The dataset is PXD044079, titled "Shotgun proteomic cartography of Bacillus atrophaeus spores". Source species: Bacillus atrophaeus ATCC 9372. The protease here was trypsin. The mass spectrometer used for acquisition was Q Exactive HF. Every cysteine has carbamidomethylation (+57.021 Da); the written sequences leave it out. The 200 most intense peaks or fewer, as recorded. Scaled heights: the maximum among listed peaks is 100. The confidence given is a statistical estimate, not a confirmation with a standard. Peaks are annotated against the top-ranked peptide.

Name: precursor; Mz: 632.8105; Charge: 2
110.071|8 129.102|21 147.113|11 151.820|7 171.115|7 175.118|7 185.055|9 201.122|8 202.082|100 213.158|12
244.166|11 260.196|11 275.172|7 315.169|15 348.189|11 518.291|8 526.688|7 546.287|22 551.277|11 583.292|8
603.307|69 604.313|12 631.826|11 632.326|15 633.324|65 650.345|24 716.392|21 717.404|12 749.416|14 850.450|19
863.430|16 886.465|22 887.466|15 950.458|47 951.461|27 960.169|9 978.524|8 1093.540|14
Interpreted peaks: 129.102 -> y1-H2O, 147.113 -> y1, 185.055 -> b2-NH3, 201.122 -> int(IS), 202.082 -> b2, 315.169 -> b3, 348.189 -> y4, 546.287 -> y6, 603.307 -> y7, 604.313 -> y7 M+1, 716.392 -> y8, 863.430 -> y9, 886.465 -> y10-CH4SO, 887.466 -> y10-CH4SO M+1, 950.458 -> y10, 951.461 -> y10 M+1
Peptide candidates:
1) SNISM[+15.9949]IGPTGSGK - 90%
Modified residues: oxidation on M5; Calculated monoisotopic mass: 1263.6129 Da; Precursor error: -5.1 ppm; Explained intensity: 59%; Backbone bonds with an ion: 8 of 12; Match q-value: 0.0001; Protein: ATP-dependent Clp protease ATP-binding subunit ClpX (clpX, A0ABM5LZN5); Residues: 110-122; Precursor neutral mass: 1263.606 Da; Order taken from the database: S1-N2, P8-T9, G10-G12